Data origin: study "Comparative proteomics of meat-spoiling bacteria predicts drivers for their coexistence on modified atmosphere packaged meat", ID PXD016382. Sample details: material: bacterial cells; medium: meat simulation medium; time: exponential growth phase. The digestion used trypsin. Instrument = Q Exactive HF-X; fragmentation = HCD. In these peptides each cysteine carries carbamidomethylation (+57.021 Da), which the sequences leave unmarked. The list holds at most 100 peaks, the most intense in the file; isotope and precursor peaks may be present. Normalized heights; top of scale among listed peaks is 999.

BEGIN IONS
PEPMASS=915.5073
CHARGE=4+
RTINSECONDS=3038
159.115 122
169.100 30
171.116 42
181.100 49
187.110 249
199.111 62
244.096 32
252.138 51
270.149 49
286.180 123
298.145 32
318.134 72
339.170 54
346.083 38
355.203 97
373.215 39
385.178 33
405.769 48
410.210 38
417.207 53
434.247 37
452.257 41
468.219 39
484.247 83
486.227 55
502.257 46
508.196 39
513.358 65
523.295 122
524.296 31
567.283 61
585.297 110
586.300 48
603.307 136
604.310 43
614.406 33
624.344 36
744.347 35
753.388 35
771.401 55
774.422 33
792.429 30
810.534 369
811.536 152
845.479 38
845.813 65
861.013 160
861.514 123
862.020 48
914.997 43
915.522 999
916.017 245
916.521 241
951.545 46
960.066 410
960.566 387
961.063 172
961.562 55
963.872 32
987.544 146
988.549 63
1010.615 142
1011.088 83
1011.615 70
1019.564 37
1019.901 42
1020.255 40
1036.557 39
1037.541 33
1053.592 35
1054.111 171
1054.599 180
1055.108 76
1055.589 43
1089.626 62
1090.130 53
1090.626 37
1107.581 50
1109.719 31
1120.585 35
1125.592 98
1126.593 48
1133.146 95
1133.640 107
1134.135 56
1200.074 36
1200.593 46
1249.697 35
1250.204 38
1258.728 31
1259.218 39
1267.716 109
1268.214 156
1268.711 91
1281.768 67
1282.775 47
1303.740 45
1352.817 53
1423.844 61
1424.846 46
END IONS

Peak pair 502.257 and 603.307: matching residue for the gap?
The match is threonine (T): gap 101.050, residue mass 101.048.

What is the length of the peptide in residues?
38 residues in total.

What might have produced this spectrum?
SVVSETPAPSVAPTASASTPTPTVAAGDVTVPVTPIRK
Estimated confidence: confident
Other possibilities: none

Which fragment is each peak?
159.115 is a2 | 169.100 is b2-H2O | 171.116 is int VA | 181.100 is int TP-H2O | 187.110 is b2 | 199.111 is int TP | 244.096 is int AGD | 252.138 is int TPA-H2O | 270.149 is int TPA | 286.180 is b3 | 318.134 is int SET | 355.203 is b4-H2O | 373.215 is b4 | 405.769 is y7++ | 417.207 is int VSET | 452.257 is int PAPSV | 484.247 is b5-H2O | 502.257 is b5 | 513.358 is y4 | 523.295 is int PAPSVA | 524.296 is int PAPSVA M+1 | 585.297 is b6-H2O | 586.300 is b6-H2O M+1 | 603.307 is b6 | 604.310 is b6 M+1 | 614.406 is y5 | 753.388 is b8-H2O | 771.401 is b8 | 810.534 is y7 | 811.536 is y7 M+1 | 845.479 is y26+++ | 845.813 is y26+++ M+1 | 861.013 is y17++ | 861.514 is y17++ M+1 | 862.020 is y17++ M+2 | 951.545 is y19-NH3++ | 960.066 is y19++ | 960.566 is y19++ M+1 | 961.063 is y19++ M+2 | 961.562 is y19++ M+3 | 1019.564 is y32+++ | 1019.901 is y32+++ M+1 | 1036.557 is b11-H2O | 1054.111 is y21++ | 1089.626 is y22++ | 1090.130 is y22++ M+1 | 1090.626 is y22++ M+2 | 1107.581 is b12-H2O | 1109.719 is y10 | 1125.592 is b12 | 1126.593 is b12 M+1 | 1133.146 is y23++ | 1133.640 is y23++ M+1 | 1134.135 is y23++ M+2 | 1267.716 is y26++ | 1268.214 is y26++ M+1 | 1268.711 is y26++ M+2 | 1281.768 is y12 | 1282.775 is y12 M+1 | 1352.817 is y13 | 1423.844 is y14 | 1424.846 is y14 M+1